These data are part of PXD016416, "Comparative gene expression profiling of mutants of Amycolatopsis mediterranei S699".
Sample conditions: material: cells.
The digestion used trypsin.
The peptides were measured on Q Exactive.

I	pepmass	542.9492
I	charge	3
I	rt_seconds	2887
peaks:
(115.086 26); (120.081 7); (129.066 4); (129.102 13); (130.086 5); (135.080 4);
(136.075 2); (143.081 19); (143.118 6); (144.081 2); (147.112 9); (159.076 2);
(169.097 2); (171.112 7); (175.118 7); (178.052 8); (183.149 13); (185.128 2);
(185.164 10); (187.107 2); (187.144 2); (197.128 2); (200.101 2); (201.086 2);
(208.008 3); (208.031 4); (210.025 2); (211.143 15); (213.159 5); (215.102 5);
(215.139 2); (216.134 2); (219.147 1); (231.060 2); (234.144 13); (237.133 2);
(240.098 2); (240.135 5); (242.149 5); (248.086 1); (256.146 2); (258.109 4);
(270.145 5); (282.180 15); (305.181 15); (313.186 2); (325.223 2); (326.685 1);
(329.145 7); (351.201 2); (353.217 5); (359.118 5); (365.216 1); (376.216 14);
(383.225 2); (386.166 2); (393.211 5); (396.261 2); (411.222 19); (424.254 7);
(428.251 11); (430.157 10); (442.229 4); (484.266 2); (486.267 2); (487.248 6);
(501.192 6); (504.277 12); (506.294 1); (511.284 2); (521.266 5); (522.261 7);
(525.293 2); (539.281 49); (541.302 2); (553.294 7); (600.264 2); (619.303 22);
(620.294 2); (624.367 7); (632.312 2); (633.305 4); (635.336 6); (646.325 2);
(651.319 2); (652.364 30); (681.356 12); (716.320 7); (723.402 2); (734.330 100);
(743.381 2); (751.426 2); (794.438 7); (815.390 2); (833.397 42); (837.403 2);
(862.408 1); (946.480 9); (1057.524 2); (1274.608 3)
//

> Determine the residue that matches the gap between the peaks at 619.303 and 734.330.
A residue mass of 115.027, that of aspartate (D), matches the observed gap of 115.027.

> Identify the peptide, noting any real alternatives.
AAPLAEQLVDDQAASK
Probability correct: 0.99
Competing matches: none in contention

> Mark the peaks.
115.086 a2
129.102 y1-H2O
130.086 y1-NH3
143.081 b2
147.112 y1
159.076 internal AS
169.097 internal AP
183.149 internal PL-CO
185.128 internal LA
185.164 internal LV-CO
187.107 internal VD-CO
200.101 internal QA
201.086 internal AE
211.143 internal PL
213.159 internal LV
215.102 internal VD
216.134 y2-H2O
231.060 internal DD
234.144 y2
240.098 internal EQ-H2O
240.135 b3
242.149 internal QL
258.109 internal EQ
282.180 internal APL
305.181 y3
325.223 a4
329.145 internal AEQ
353.217 b4
359.118 internal DDQ
376.216 y4
386.166 internal DQAA
396.261 a5
411.222 internal PLAE
424.254 b5
430.157 internal DDQA
442.229 internal LAEQ
486.267 y5-H2O
487.248 y5-NH3
504.277 y5
539.281 internal PLAEQ
553.294 b6
619.303 y6
652.364 internal PLAEQL
681.356 b7
716.320 y7-H2O
734.330 y7
794.438 b8
815.390 y8-H2O
833.397 y8
946.480 y9
1274.608 y12

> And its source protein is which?
Glucose-6-phosphate isomerase (RAM_14265, A0A9R0NVF2), residues 20 to 35.

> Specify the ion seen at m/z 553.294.
At m/z 553.294: b6, corresponding to the first 6 residues (AAPLAE), charge 1+.